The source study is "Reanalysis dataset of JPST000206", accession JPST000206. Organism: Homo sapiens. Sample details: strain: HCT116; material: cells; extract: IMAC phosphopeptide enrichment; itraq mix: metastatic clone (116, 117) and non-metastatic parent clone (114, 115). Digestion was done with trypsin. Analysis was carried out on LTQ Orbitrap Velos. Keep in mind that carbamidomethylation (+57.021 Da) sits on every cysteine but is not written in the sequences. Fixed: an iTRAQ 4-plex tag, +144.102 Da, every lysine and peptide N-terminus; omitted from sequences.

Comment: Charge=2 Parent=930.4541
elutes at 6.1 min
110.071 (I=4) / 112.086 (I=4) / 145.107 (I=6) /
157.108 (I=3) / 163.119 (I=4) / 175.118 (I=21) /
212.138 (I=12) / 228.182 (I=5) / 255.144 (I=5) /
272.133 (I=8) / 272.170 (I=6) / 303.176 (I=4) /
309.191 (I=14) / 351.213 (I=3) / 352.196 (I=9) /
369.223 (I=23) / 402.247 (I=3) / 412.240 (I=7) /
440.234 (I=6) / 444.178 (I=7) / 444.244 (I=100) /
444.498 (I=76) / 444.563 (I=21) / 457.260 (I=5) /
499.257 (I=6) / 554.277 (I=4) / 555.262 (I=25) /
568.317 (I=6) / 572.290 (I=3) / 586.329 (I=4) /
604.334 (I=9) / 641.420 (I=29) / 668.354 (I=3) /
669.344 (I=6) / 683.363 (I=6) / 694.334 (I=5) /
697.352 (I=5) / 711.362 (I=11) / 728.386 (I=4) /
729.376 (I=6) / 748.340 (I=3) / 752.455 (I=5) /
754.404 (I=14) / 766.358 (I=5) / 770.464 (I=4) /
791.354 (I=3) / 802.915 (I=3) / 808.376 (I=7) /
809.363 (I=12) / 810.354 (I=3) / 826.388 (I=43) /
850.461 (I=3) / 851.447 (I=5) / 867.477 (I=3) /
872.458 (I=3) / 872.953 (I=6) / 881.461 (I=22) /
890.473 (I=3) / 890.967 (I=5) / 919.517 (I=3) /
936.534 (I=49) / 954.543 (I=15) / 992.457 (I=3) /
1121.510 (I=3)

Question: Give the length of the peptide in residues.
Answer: Residues: 13.

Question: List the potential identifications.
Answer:
1) GTHDRDPS[+79.9663]EKPPR (almost certain, 99%)

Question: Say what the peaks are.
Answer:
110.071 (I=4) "imm. H" / 112.086 (I=4) "imm. R-17" / 145.107 (I=6) "cleaved tag" /
157.108 (I=3) "y1-18" / 163.119 (I=4) "?" / 175.118 (I=21) "y1" /
212.138 (I=12) "?" / 228.182 (I=5) "?" / 255.144 (I=5) "y2-17" /
272.133 (I=8) "internal-DR" / 272.170 (I=6) "y2" / 303.176 (I=4) "b2" /
309.191 (I=14) "?" / 351.213 (I=3) "y3-18" / 352.196 (I=9) "y3-17" /
369.223 (I=23) "y3" / 402.247 (I=3) "internal-EK" / 412.240 (I=7) "a3" /
440.234 (I=6) "b3" / 444.178 (I=7) "?" / 444.244 (I=100) "?" /
444.498 (I=76) "?" / 444.563 (I=21) "?" / 457.260 (I=5) "?" /
499.257 (I=6) "?" / 554.277 (I=4) "?" / 555.262 (I=25) "b4" /
568.317 (I=6) "?" / 572.290 (I=3) "?" / 586.329 (I=4) "?" /
604.334 (I=9) "y9-98^2" / 641.420 (I=29) "y4" / 668.354 (I=3) "?" /
669.344 (I=6) "?" / 683.363 (I=6) "a5" / 694.334 (I=5) "b5-17" /
697.352 (I=5) "b10-98^2" / 711.362 (I=11) "b5" / 728.386 (I=4) "?" /
729.376 (I=6) "?" / 748.340 (I=3) "?" / 752.455 (I=5) "y5-18" /
754.404 (I=14) "?" / 766.358 (I=5) "?" / 770.464 (I=4) "y5" /
791.354 (I=3) "?" / 802.915 (I=3) "?" / 808.376 (I=7) "b6-18" /
809.363 (I=12) "b6-17" / 810.354 (I=3) "b6-17 iso1" / 826.388 (I=43) "b6" /
850.461 (I=3) "?" / 851.447 (I=5) "?" / 867.477 (I=3) "?" /
872.458 (I=3) "?" / 872.953 (I=6) "?" / 881.461 (I=22) "parent-98^2" /
890.473 (I=3) "?" / 890.967 (I=5) "?" / 919.517 (I=3) "?" /
936.534 (I=49) "y7-98" / 954.543 (I=15) "?" / 992.457 (I=3) "b8-98" /
1121.510 (I=3) "b9-98"